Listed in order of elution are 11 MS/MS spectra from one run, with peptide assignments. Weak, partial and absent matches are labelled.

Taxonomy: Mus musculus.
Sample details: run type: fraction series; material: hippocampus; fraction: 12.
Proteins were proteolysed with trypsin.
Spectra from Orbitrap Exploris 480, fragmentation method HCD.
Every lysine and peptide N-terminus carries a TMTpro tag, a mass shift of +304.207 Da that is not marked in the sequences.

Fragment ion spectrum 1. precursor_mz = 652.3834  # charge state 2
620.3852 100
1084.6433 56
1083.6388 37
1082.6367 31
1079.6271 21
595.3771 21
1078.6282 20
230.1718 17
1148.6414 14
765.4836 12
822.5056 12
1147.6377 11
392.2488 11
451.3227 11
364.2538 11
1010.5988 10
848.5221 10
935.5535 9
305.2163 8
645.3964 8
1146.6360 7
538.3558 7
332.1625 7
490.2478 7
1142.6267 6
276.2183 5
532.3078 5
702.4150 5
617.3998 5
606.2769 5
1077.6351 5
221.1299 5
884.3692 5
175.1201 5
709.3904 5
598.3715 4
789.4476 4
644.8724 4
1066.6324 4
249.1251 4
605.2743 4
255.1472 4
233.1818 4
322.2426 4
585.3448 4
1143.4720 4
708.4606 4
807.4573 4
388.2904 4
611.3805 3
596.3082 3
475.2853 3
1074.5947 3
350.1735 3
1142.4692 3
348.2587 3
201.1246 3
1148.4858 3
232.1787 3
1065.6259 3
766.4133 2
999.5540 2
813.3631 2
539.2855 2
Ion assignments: -
Rank 1: no peptide assigned

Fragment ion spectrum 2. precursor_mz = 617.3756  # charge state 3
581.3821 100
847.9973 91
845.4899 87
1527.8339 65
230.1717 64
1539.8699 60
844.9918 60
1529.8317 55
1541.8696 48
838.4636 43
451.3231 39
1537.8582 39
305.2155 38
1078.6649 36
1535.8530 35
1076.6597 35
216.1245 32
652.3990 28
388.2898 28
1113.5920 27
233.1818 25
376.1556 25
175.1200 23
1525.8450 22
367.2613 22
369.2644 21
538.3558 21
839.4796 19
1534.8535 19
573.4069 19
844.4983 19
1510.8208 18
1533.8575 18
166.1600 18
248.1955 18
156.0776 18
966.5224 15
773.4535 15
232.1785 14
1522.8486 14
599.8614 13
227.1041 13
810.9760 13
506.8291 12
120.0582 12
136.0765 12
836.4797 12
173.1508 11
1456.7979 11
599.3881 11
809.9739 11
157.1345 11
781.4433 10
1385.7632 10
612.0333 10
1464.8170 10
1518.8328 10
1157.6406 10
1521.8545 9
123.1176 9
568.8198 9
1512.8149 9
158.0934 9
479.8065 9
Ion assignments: 451.3231: y_1; 538.3558: y_2; 652.3990: y_3; 781.4433: y_4; 838.4636: y_5; 966.5224: y_6; 1113.5920: y_7; 369.2644: b_1^2; 506.8291: b_3^2; 599.8614: b_5^2; 305.2155: intact tag
Rank 1: KFQGENSK
Probability correct: 90%
Theoretical neutral mass: 1849.0879 Da
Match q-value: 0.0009
From protein: Coiled-coil domain-containing protein 124 (Ccdc124, Q9D8X2)

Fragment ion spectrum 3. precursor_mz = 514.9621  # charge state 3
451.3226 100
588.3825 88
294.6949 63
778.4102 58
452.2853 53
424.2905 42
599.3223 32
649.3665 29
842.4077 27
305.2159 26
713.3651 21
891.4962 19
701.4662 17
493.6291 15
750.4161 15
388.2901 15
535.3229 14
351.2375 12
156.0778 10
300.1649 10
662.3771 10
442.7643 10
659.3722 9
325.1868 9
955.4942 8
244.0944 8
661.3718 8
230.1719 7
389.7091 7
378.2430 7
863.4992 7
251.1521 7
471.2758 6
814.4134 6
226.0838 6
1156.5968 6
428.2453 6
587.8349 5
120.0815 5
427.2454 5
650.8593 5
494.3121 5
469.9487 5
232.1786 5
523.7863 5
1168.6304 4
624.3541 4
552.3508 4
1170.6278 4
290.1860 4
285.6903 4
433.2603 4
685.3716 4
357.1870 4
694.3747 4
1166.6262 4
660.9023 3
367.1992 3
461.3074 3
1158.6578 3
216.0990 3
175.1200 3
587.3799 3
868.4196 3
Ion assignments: 451.3226: y_1; 588.3825: y_2; 294.6949: y_2^2; 701.4662: y_3; 351.2375: y_3^2; 452.2853: b_1; 599.3223: b_2; 713.3651: b_3; 842.4077: b_4; 955.4942: b_5; 535.3229: b_2-64; 649.3665: b_3-64; 778.4102: b_4-64; 891.4962: b_5-64; 424.2905: a_1; 685.3716: a_3; 814.4134: a_4; 493.6291: p-64^3; 216.0990: internal NE-28; 226.0838: internal NE-18; 244.0944: internal NE; 251.1521: internal LH; 120.0815: immonium F; 305.2159: intact tag
Rank 1: FM[+15.9949]NELHK
Probability correct: 99%
Theoretical neutral mass: 1541.8521 Da
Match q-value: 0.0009
From protein: Synaptotagmin-1 (Syt1, P46096)

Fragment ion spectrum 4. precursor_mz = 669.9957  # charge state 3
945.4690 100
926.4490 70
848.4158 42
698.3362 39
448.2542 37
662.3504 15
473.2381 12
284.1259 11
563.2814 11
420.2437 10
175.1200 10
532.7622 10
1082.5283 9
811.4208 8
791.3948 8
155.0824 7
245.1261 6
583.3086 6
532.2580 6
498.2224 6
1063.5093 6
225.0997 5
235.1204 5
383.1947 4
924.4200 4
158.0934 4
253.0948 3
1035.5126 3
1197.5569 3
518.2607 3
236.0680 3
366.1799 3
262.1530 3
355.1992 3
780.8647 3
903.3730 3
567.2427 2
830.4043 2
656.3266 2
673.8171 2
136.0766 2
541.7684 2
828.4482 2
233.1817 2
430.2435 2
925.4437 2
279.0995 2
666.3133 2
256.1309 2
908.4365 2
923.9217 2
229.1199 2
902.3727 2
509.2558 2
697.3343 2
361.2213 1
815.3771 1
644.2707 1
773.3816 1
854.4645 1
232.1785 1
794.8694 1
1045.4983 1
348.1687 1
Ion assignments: 175.1200: y_1; 262.1530: y_2; 361.2213: y_3; 448.2542: y_4; 563.2814: y_5; 662.3504: y_6; 791.3948: y_7; 848.4158: y_8; 945.4690: y_9; 473.2381: y_9^2; 1082.5283: y_10; 541.7684: y_10^2; 1197.5569: y_11; 794.8694: y_14^2; 420.2437: b_1; 583.3086: b_2; 698.3362: b_3; 811.4208: b_4; 926.4490: b_5; 1063.5093: b_6; 532.2580: b_6^2; 673.8171: b_9^2; 780.8647: b_11^2; 158.0934: y_1-17; 245.1261: y_2-17; 430.2435: y_4-18; 773.3816: y_7-18; 830.4043: y_8-18; 532.7622: y_10-18^2; 908.4365: b_5-18; 1045.4983: b_6-18; 815.3771: b_12-18^2; 1035.5126: a_6; 155.0824: internal PG; 225.0997: internal DH-28; 229.1199: internal DL; 235.1204: internal HP; 253.0948: internal DH; 279.0995: internal YD; 284.1259: internal PGE; 366.1799: internal LDH; 383.1947: internal PGEV; 498.2224: internal PGEVD; 136.0766: immonium Y
Rank 1: DYDLDHPGEVDSVSR
Probability correct: 99%
Theoretical neutral mass: 2006.9506 Da
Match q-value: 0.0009
From protein: SURP and G-patch domain-containing protein 2 (Sugp2, Q8CH09)

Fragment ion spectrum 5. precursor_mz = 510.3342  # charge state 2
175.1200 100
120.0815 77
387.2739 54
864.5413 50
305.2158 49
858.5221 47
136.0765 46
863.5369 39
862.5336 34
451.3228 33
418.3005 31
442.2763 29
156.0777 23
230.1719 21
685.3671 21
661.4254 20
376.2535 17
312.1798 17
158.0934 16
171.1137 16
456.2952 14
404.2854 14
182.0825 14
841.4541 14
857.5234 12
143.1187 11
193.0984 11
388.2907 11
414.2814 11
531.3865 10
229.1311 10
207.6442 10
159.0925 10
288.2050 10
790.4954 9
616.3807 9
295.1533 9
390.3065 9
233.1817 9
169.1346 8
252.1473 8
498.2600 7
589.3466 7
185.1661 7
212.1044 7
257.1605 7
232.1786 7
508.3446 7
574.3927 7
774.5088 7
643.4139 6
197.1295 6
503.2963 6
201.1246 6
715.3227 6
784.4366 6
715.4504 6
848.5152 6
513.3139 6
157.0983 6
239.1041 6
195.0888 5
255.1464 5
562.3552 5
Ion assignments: 175.1200: y_1; 503.2963: y_5; 616.3807: y_6; 404.2854: b_1; 574.3927: b_3; 661.4254: b_4; 774.5088: b_5; 158.0934: y_1-17; 229.1311: y_2-17; 643.4139: b_4-18; 305.2158: intact tag
Rank 1: VLGSLAR
Probability correct: 85%
Lower-ranked matches: anything else, probability 15%
Theoretical neutral mass: 1018.6460 Da
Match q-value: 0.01
From protein: Carbohydrate deacetylase (Ydjc, Q14BV6)

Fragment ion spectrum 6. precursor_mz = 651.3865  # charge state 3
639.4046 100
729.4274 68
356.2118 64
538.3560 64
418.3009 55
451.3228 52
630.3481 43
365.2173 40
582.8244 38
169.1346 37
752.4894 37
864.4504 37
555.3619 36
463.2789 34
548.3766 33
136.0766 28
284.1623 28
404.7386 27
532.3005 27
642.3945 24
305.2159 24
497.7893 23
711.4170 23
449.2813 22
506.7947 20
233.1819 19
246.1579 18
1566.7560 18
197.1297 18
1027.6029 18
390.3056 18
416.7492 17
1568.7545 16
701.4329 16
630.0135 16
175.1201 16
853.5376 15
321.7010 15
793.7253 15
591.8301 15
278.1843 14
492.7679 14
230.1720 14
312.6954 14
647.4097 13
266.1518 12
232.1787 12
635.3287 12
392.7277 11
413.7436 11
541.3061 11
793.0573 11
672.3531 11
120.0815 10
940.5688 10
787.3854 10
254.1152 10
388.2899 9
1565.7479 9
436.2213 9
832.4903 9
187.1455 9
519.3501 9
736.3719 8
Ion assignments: 451.3228: y_1; 538.3560: y_2; 639.4046: y_3; 752.4894: y_4; 853.5376: y_5; 940.5688: y_6; 1027.6029: y_7; 418.3009: b_1; 555.3619: b_2; 278.1843: b_2^2; 642.3945: b_3; 321.7010: b_3^2; 729.4274: b_4; 365.2173: b_4^2; 413.7436: b_5^2; 463.2789: b_6^2; 506.7947: b_7^2; 312.6954: b_3-18^2; 711.4170: b_4-18; 356.2118: b_4-18^2; 404.7386: b_5-18^2; 497.7893: b_7-18^2; 541.3061: b_8-18^2; 591.8301: b_9-18^2; 390.3056: a_1; 701.4329: a_4; 169.1346: internal PV-28; 197.1297: internal PV; 266.1518: internal SPV-18; 284.1623: internal SPV; 305.2159: intact tag
Rank 1: LHSSPVSSTLTSK
Probability correct: 99%
Theoretical neutral mass: 1951.1235 Da
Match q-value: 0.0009
From protein: Protein bassoon (Bsn, O88737)

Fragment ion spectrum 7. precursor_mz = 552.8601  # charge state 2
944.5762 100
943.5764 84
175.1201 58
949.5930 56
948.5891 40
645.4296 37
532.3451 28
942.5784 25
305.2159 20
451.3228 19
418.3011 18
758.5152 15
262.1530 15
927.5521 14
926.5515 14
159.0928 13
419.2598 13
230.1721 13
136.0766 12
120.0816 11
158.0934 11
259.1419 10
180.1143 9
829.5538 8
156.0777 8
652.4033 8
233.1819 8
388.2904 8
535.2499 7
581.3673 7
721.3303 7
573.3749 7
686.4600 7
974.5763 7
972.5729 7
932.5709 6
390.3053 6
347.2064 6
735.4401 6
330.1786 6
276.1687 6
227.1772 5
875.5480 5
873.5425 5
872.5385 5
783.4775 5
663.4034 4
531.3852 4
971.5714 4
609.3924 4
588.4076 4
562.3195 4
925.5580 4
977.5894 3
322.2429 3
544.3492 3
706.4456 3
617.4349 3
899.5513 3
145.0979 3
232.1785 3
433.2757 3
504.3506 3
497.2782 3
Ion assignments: 175.1201: y_1; 276.1687: y_2; 347.2064: y_3; 573.3749: y_5; 686.4600: y_6; 419.2598: b_1; 532.3451: b_2; 645.4296: b_3; 758.5152: b_4; 829.5538: b_5; 158.0934: y_1-17; 259.1419: y_2-17; 330.1786: y_3-17; 504.3506: a_2; 617.4349: a_3; 544.3492: p-17^2; 305.2159: intact tag
Rank 1: NLLLATR
Probability correct: 98%
Theoretical neutral mass: 1103.6987 Da
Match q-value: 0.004
From protein: Activated CDC42 kinase 1 (Tnk2, O54967)

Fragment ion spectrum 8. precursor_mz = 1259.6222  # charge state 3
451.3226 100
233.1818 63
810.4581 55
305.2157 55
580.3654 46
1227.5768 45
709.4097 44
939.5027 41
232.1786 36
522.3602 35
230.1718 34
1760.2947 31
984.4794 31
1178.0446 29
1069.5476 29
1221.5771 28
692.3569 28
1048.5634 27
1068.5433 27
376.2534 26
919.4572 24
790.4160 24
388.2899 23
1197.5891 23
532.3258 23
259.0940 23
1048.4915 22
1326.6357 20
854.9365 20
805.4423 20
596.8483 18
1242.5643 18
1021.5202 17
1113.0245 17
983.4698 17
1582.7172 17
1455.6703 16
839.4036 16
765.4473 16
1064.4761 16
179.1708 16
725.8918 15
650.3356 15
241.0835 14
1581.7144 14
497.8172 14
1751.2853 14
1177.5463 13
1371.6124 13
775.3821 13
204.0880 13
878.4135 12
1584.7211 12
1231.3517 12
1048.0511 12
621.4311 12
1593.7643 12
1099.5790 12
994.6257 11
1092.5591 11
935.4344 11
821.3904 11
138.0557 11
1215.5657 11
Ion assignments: 451.3226: y_1; 765.4473: y_4; 1048.0511: y_14^2; 692.3569: b_4; 805.4423: b_5; 1021.5202: b_7; 1092.5591: b_8; 1581.7144: b_12; 305.2157: intact tag; 1582.7172: b_12+i
Rank 1: GNSELSEAENMDTPPDDESKEGAGEQK
Probability correct: 85%
Lower-ranked matches: anything else, probability 15%
Theoretical neutral mass: 3775.8152 Da
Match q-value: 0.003
From protein: Interleukin enhancer-binding factor 3 (Ilf3, Q9Z1X4)

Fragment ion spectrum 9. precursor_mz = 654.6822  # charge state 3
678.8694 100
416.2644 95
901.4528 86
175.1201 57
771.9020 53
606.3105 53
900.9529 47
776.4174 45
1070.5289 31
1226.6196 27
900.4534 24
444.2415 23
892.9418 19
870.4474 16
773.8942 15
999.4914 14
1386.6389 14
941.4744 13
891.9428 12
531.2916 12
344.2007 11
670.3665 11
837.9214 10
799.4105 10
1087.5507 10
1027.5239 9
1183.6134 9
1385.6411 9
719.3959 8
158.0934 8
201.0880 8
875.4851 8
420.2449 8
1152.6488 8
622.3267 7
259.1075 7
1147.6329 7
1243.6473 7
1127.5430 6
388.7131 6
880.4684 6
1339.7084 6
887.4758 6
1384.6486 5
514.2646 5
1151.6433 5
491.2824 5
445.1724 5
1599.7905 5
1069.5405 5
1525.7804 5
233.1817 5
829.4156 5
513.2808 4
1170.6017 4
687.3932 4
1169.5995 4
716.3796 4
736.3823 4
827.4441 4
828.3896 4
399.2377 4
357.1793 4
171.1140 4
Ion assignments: 175.1201: y_1; 416.2644: y_4; 531.2916: y_5; 687.3932: y_6; 344.2007: y_6^2; 887.4758: y_8; 444.2415: y_8^2; 1087.5507: y_10; 1243.6473: y_12; 622.3267: y_12^2; 678.8694: y_13^2; 736.3823: y_14^2; 771.9020: y_15^2; 420.2449: b_1; 491.2824: b_2; 606.3105: b_3; 719.3959: b_4; 776.4174: b_5; 875.4851: b_6; 716.3796: b_11^2; 773.8942: b_12^2; 837.9214: b_14^2; 158.0934: y_1-17; 399.2377: y_4-17; 513.2808: y_5-18; 514.2646: y_5-17; 670.3665: y_6-17; 799.4105: y_7-17; 870.4474: y_8-17; 999.4914: y_9-17; 1069.5405: y_10-18; 1070.5289: y_10-17; 1169.5995: y_11-17; 1226.6196: y_12-17; 1339.7084: y_13-17; 1525.7804: y_15-17; 1599.7905: b_13-18; 829.4156: b_14-17^2; 171.1140: internal IG; 201.0880: internal AE; 357.1793: internal ADIG; 1170.6017: y_11-17+i
Rank 1: DADIGVAEAERDAGIR
Probability correct: 99%
Theoretical neutral mass: 1961.0139 Da
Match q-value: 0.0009
From protein: Flotillin-2 (Flot2, Q60634)

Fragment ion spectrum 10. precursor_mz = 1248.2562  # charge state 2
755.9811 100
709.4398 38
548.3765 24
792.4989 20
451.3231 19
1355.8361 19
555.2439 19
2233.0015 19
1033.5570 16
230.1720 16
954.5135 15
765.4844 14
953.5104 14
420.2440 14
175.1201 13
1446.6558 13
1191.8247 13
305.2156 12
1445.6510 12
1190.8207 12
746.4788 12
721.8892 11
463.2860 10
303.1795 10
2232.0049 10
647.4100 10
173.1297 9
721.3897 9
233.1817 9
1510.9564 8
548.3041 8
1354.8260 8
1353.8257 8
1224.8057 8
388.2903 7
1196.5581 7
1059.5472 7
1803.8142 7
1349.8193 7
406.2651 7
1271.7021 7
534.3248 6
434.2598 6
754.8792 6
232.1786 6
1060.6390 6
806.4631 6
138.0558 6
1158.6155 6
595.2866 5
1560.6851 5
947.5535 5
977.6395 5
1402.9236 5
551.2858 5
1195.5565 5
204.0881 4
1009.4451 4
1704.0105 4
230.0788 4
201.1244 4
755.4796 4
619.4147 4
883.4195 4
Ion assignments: 451.3231: y_1; 548.3765: y_2; 792.4989: y_4; 1224.8057: y_5; 434.2598: b_1; 548.3041: b_2; 1059.5472: b_7; 1158.6155: b_8; 1271.7021: b_9; 1704.0105: b_10; 406.2651: a_1; 305.2156: intact tag
Rank 1: ENPNQTAVIKPFPK
Probability correct: 99%
Theoretical neutral mass: 2494.4729 Da
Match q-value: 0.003
From protein: Metabotropic glutamate receptor 5 (Grm5, Q3UVX5)

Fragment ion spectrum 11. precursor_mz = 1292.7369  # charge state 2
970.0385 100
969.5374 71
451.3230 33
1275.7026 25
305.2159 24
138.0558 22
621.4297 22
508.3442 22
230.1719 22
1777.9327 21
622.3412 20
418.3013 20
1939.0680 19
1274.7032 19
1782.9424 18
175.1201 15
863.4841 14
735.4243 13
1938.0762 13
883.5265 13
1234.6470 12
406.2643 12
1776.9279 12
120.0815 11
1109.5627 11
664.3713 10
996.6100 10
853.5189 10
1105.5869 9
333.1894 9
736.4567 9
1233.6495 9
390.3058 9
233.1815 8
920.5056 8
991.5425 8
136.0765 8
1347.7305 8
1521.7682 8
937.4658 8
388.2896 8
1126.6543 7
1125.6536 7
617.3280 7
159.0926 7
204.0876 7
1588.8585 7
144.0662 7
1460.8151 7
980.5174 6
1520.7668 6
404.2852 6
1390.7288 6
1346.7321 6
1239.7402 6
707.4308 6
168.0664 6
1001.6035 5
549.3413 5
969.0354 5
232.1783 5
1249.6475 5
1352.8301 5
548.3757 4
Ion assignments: 451.3230: y_1; 508.3442: y_2; 621.4297: y_3; 736.4567: y_4; 883.5265: y_5; 996.6100: y_6; 1125.6536: y_7; 406.2643: b_1; 622.3412: b_3; 735.4243: b_4; 863.4841: b_5; 920.5056: b_6; 991.5425: b_7; 1105.5869: b_8; 1233.6495: b_9; 1346.7321: b_10; 1588.8585: b_12; 707.4308: a_4; 120.0815: immonium F; 305.2159: intact tag; 1126.6543: y_7+i; 1234.6470: b_9+i; 1347.7305: b_10+i
Rank 1: TSEIQGANQLLELFDLGK
Probability correct: 99%
Theoretical neutral mass: 2583.4405 Da
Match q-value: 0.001
From protein: Magnesium-dependent phosphatase 1 (Mdp1, Q9D967)